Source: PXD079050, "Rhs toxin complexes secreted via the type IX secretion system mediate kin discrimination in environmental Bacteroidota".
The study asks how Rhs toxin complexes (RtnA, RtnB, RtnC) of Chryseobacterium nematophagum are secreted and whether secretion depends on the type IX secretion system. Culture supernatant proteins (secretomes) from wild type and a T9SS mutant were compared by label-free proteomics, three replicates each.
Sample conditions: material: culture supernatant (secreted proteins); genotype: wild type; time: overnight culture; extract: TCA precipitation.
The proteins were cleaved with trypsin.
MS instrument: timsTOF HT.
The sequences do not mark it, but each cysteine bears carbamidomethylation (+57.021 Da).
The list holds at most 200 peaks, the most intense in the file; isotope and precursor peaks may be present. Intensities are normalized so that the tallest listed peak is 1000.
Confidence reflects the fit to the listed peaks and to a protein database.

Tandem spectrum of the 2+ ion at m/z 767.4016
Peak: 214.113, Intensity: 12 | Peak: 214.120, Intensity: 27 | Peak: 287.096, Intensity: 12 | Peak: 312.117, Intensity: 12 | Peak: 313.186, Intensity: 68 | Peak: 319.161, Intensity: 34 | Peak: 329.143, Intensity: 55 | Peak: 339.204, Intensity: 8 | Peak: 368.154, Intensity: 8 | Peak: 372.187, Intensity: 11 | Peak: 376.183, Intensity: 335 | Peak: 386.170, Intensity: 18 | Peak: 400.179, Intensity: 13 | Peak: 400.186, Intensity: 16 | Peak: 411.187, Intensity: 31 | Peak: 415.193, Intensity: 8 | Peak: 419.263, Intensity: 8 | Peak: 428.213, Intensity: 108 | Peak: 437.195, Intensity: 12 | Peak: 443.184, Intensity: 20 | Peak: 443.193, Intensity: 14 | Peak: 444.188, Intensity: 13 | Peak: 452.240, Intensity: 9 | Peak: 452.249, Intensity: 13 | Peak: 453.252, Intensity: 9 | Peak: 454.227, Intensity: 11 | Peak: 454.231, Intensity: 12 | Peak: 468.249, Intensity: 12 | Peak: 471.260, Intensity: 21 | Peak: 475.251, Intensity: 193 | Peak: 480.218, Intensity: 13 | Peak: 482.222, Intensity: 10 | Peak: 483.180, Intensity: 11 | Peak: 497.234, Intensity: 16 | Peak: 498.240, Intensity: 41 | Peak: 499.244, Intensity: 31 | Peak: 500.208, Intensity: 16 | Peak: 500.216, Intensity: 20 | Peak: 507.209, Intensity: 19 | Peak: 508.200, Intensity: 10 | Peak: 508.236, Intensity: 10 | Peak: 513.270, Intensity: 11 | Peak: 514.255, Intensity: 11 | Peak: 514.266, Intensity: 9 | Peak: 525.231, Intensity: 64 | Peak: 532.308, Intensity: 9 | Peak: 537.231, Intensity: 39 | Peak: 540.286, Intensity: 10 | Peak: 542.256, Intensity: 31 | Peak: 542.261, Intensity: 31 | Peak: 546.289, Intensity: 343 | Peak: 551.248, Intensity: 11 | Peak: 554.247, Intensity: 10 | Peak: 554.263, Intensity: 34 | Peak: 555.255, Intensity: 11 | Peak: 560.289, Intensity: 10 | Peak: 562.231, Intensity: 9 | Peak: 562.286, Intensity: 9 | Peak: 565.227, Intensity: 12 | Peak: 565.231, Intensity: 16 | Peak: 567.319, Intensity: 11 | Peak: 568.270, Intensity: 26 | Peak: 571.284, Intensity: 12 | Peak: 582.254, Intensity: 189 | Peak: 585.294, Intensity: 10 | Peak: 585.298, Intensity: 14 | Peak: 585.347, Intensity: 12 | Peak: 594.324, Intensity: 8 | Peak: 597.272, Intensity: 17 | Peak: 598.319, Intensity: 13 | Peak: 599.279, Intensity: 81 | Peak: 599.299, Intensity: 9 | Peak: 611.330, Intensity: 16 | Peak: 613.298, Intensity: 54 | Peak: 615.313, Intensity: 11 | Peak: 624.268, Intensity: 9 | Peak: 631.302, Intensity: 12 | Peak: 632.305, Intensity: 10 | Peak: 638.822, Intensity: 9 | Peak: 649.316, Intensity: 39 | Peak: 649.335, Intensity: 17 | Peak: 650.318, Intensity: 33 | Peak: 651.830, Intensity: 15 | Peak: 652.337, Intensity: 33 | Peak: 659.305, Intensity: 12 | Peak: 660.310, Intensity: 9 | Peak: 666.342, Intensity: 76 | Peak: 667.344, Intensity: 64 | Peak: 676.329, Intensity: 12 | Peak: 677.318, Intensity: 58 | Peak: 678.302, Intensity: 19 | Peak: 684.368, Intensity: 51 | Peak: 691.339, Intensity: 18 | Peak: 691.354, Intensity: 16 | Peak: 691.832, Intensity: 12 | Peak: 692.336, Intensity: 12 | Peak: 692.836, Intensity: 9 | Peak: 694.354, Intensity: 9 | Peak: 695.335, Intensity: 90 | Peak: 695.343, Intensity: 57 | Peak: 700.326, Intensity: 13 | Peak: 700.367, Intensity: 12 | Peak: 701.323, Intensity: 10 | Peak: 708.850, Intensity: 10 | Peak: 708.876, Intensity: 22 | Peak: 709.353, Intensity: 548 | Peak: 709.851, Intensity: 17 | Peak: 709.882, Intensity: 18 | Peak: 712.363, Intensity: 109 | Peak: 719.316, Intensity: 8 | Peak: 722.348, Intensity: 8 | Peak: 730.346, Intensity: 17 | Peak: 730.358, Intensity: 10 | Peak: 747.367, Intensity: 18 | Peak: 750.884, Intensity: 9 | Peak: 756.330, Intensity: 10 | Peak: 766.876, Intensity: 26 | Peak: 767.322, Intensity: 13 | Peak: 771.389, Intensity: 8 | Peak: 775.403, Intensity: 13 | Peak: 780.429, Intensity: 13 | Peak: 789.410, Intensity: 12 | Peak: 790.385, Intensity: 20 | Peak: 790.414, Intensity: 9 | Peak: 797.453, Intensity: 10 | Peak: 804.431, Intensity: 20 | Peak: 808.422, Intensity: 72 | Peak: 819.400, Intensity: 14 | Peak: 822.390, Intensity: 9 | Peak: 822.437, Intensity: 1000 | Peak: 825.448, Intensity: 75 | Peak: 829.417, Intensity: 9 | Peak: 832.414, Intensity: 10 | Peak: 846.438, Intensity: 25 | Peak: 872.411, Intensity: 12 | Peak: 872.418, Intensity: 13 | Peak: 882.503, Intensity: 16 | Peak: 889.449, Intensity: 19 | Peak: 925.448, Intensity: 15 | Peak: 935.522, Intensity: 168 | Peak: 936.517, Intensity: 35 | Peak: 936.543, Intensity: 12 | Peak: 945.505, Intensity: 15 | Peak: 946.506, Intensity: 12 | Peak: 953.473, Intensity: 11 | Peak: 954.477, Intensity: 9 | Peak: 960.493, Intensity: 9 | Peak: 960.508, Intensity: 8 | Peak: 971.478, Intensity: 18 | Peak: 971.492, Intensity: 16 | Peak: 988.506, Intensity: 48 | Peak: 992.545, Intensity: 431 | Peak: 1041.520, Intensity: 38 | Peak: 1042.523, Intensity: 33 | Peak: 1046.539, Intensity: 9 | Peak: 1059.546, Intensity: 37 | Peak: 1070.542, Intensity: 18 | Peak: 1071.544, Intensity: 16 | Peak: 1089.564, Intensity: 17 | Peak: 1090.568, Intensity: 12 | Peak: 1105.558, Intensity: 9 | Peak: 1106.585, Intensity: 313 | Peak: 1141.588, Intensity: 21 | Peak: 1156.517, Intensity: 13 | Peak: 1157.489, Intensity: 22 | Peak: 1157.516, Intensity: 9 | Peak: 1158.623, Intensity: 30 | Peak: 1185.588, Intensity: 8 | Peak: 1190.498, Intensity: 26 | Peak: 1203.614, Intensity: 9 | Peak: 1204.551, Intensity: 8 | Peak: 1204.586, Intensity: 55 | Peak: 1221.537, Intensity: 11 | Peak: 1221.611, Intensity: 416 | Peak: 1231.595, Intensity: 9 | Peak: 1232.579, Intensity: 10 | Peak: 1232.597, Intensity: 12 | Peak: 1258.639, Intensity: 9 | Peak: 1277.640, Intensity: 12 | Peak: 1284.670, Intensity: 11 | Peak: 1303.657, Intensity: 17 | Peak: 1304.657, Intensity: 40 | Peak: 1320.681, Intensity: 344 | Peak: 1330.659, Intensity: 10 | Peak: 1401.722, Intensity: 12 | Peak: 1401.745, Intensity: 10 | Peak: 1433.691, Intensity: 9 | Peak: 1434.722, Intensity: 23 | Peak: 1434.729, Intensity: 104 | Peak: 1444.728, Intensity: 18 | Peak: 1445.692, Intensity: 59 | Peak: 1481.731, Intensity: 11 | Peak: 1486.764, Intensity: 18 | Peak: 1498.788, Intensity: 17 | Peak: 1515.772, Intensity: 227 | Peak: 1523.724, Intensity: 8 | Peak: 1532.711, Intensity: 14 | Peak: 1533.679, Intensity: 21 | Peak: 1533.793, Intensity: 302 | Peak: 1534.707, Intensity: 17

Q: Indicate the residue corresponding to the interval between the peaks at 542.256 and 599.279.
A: The gap amounts to 57.023; the matching residue is glycine (G) at residue mass 57.021.

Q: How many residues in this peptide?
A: 15 residues.

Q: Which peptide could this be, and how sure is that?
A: VNVDNGILYAVGGDK
Confidence: very high, 99%

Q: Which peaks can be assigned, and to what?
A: 214.120 b2 | 313.186 b3 | 319.161 y3 | 329.143 internal-NVD | 376.183 y4 | 386.170 internal-VDNG | 400.186 internal-DNGI | 411.187 b4-NH3 | 428.213 b4 | 475.251 y5 | 514.266 a5 | 525.231 b5-NH3 | 542.256 b5 | 546.289 y6 | 571.284 a6 | 582.254 b6-NH3 | 599.279 b6 | 652.337 y13-NH3++ | 684.368 a7 | 691.339 y7-H2O | 692.336 y7-H2O isotope | 694.354 b7-H2O | 695.335 b7-NH3 | 709.353 y7 | 712.363 b7 | 797.453 a8 | 804.431 y8-H2O | 808.422 b8-NH3 | 822.437 y8 | 825.448 b8 | 935.522 y9 | 971.478 b9-NH3 | 988.506 b9 | 992.545 y10 | 1059.546 b10 | 1089.564 y11-NH3 | 1090.568 y11-NH3 isotope | 1106.585 y11 | 1141.588 b11-NH3 | 1158.623 b11 | 1204.586 y12-NH3 | 1221.611 y12 | 1303.657 y13-NH3 | 1320.681 y13 | 1434.722 y14 | 1533.793 precursor

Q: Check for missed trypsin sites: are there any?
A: No site was missed.

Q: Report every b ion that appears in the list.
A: b2, b3, b4, b5, b6, b7, b8, b9, b10 and b11.

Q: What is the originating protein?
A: Uncharacterized protein (D1631_05000, A0A3M7TE44), residues 479 to 493 (other genes whose proteins hold it: 1).